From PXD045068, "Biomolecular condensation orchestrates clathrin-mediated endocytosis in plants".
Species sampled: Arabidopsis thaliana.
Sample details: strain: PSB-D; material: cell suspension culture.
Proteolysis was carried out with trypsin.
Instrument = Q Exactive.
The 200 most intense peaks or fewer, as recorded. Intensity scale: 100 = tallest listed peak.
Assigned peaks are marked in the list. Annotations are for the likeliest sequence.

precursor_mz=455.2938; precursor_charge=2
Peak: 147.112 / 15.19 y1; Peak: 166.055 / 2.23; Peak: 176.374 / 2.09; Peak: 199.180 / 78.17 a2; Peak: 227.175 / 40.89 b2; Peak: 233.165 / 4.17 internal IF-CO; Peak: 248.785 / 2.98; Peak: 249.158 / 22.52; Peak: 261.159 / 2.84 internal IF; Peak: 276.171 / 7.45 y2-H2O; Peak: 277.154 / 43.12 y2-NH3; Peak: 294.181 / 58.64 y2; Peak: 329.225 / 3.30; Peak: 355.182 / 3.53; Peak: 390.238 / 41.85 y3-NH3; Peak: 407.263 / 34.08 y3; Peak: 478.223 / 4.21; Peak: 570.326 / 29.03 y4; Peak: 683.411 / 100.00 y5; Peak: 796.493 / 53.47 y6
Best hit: ILLYIFK [99%]
Theoretical neutral mass: 908.5735 Da
Precursor mass error: -0.5 ppm
Explained intensity: 93%
Cleavages seen: 6 of 6
Residues the ladder does not order: none